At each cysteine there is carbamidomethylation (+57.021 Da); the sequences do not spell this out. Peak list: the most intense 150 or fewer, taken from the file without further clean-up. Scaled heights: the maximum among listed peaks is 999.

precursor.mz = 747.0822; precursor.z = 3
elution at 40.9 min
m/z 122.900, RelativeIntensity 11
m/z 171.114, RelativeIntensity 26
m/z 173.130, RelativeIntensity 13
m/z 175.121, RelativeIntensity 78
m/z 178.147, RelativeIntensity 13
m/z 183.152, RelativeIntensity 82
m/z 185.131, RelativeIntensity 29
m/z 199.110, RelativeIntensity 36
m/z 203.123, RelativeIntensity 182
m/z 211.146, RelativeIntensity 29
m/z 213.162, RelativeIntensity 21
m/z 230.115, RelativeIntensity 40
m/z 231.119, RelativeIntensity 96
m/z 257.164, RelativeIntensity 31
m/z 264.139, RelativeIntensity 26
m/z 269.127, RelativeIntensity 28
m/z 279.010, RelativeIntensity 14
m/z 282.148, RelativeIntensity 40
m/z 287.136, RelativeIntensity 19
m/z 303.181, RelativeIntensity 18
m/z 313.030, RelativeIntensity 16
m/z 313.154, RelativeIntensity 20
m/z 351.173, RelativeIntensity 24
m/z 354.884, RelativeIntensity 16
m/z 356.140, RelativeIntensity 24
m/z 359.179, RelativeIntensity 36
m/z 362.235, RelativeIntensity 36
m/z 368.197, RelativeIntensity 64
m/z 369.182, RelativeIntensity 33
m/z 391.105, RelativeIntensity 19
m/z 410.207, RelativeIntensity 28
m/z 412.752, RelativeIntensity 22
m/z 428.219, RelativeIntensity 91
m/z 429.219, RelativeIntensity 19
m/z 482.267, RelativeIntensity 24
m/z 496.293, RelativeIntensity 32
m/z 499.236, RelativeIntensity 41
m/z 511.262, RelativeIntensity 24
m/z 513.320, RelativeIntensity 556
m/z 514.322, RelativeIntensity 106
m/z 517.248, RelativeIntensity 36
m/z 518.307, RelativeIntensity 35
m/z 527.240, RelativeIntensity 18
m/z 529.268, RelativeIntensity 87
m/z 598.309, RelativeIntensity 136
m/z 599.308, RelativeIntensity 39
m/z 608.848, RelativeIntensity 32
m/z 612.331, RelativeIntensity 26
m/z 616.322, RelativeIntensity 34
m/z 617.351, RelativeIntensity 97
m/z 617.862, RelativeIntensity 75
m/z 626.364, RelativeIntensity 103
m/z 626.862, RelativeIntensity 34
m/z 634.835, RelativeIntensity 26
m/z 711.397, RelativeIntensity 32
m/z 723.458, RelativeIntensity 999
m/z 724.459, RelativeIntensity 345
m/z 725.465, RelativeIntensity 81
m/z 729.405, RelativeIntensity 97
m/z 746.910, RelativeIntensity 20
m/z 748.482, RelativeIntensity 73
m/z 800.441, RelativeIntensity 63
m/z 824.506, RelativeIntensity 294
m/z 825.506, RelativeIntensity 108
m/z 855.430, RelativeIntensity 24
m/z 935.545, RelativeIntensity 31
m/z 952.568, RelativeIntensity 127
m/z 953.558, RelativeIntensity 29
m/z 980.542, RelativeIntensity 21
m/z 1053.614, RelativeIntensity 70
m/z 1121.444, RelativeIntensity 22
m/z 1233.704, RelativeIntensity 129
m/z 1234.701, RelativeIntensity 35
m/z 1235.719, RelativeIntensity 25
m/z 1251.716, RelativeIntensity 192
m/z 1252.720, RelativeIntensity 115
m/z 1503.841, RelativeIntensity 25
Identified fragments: 171.114 (internal TP-CO); 175.121 (y1); 183.152 (internal PI-CO); 185.131 (internal IA); 199.110 (internal TP); 203.123 (a2); 211.146 (internal PI); 213.162 (internal VI); 230.115 (internal TQ); 231.119 (b2); 257.164 (y4++); 269.127 (internal QGT-H2O); 287.136 (internal QGT); 303.181 (y2); 359.179 (b3); 362.235 (y6++); 428.219 (internal PTTQ); 429.219 (internal PTTQ isotope); 496.293 (y4-NH3); 499.236 (b5-H2O); 513.320 (y4); 514.322 (y4 isotope); 517.248 (b5); 518.307 (y9-H2O++); 529.268 (internal PTTQT); 598.309 (b6-H2O); 599.308 (b6-H2O isotope); 616.322 (b6); 617.351 (y11-H2O++); 626.364 (y11++); 626.862 (y11++ isotope); 711.397 (b7-H2O); 723.458 (y6); 724.459 (y6 isotope); 725.465 (y6 2nd isotope); 729.405 (b7); 800.441 (b8); 824.506 (y7); 825.506 (y7 isotope); 935.545 (y8-NH3); 952.568 (y8); 1053.614 (y9); 1233.704 (y11-H2O); 1234.701 (y11-H2O isotope); 1251.716 (y11); 1252.720 (y11 isotope)
Rank 1: MVQGTVIASTPTTQTPIPLQR
Posterior probability: 99%
Next best: n/a
Mods: none; Theoretical neutral mass: 2238.2042 Da; Explained intensity: 85%; Bonds covered: 14 of 20; From protein: Mannose-6-phosphate isomerase (MPI, P34949); Position in protein: 372-392; Measured neutral mass: 2238.225 Da; Residues the ladder does not order: M1-V2, G4-T5, S9-T10, P11-T12, P16-I17, P18-L19

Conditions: Species of origin: Homo sapiens. How were the ions fragmented? By HCD.